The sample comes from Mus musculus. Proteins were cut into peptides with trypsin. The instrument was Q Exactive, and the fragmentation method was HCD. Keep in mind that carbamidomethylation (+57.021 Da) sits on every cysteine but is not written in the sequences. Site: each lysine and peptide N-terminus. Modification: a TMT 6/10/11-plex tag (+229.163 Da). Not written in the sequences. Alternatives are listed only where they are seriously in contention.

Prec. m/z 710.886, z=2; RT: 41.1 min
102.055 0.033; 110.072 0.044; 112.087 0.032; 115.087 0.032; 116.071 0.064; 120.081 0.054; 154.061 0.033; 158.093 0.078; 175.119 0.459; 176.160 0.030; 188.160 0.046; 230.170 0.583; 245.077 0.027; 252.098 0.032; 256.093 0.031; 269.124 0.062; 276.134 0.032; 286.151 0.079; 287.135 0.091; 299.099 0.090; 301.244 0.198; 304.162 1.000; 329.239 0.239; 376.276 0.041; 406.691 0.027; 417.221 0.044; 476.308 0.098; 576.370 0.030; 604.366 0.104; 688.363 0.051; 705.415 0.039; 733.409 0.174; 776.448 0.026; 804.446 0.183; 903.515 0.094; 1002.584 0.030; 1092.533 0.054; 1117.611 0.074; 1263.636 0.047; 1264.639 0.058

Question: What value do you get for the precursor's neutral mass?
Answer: Neutral mass = 2 × (m/z − 1.00728) = 1419.757 Da.

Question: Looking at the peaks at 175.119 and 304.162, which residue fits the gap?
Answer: With a residue mass of 129.043, glutamate (E) matches the gap of 129.043.

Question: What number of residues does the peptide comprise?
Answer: 10 amino acid residues.

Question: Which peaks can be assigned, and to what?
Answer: y2+ at 304.162, tag ion at 230.170, y1+ at 175.119, b1+ at 329.239, a1+ at 301.244, b5+ at 804.446, b4+ at 733.409, b3+ at 604.366, b2+ at 476.308, b6+ at 903.515, y2-NH3+ at 287.135, y2-H2O+ at 286.151, y1-NH3+ at 158.093, b8+ at 1117.611, y9+ at 1092.533, immonium F at 120.081, y6+ at 688.363, a4+ at 705.415, immonium E at 102.055, internal FQ at 276.134, immonium R-NH3 at 112.087, b7+ at 1002.584, a3+ at 576.370, internal DE at 245.077, a5+ at 776.448

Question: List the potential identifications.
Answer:
#1 VFQEAVVDER (confident, 99%)

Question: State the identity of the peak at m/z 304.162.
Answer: The peak at m/z 304.162 belongs to y2+, i.e. the last 2 residues (ER), charge 1+.